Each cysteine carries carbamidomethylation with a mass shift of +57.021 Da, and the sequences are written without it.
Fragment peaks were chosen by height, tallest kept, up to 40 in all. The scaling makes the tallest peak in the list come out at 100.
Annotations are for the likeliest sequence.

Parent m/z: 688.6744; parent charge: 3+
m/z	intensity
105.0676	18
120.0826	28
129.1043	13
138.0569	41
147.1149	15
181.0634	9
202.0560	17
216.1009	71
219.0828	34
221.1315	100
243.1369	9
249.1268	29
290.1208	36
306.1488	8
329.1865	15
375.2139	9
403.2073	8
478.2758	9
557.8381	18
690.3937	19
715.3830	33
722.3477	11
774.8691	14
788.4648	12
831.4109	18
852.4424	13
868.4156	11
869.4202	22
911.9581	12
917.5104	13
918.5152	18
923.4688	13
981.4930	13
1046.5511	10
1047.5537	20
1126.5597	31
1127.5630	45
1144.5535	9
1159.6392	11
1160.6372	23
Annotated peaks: [(715.38, "y6"), (852.44, "y7 +H"), (981.49, "y8 +E"), (1144.55, "y9 +Y"), (774.87, "y13(2+)"), (831.41, "y14(2+) +L"), (923.47, "y16(2+) +AI"), (219.08, "b2 +AM(+15.99)"), (290.12, "b3 +A"), (403.21, "b4 +I"), (375.21, "a4"), (120.08, "immonium F")]
Proposed sequence: AM(+15.99)AILADAFYEHPSNELR, probability 90%
Mods: oxidation on M2; Mass error: +11.2 ppm; Intensity explained: 27%; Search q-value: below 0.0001; Protein match: UDP-N-acetylmuramoyl-L-alanyl-D-glutamate--2,6-diaminopimelate ligase (murE, A0A7Z8CWH6); Residues: 87-104; Neutral mass: 2063.001 Da; Order not shown by the fragments: A1-M2, A6-F9, P13-R18

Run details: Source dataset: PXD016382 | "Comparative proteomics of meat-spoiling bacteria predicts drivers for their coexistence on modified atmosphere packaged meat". Sample details: material: bacterial cells; medium: meat simulation medium; time: exponential growth phase. Proteins were subjected to digestion with trypsin. Instrument and fragmentation method: Q Exactive HF-X, HCD.